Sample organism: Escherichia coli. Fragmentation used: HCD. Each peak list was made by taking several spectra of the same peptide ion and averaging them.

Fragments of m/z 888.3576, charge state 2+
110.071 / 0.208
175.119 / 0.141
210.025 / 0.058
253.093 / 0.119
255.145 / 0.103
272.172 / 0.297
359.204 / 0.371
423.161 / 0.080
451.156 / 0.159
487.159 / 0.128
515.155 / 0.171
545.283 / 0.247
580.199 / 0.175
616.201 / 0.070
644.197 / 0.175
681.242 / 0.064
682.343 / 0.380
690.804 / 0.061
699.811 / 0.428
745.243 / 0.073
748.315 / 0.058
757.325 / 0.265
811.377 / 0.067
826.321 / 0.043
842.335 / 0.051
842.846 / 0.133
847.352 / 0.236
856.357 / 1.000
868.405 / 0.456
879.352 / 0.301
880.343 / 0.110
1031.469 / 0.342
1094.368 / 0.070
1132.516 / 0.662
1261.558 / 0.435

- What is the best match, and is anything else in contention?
  M[+15.9949]DDHETYGEHWSPR
Match probability: 99%

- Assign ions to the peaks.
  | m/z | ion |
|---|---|
| 110.07 | immonium H |
| 175.12 | y1 |
| 253.09 | internal DH |
| 255.15 | y2-NH3 |
| 272.17 | y2 |
| 359.20 | y3 |
| 451.16 | b4-CH4SO |
| 487.16 | a4 |
| 515.16 | b4 |
| 545.28 | y4 |
| 580.20 | b5-CH4SO |
| 616.20 | a5 |
| 644.20 | b5 |
| 681.24 | b6-CH4SO |
| 682.34 | y5 |
| 690.80 | y11-H2O 2+ |
| 699.81 | y11 2+ |
| 745.24 | b6 |
| 748.32 | y12-H2O 2+ |
| 757.33 | y12 2+ |
| 811.38 | y6 |
| 856.36 | precursor-CH4SO 2+ |
| 868.41 | y7 |
| 879.35 | precursor-H2O 2+ |
| 1031.47 | y8 |
| 1094.37 | b9 |
| 1132.52 | y9 |
| 1261.56 | y10 |

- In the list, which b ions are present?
  b4, b5, b6 and b9.

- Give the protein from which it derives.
  Colicin I receptor (cirA, P17315), residues 384 to 397.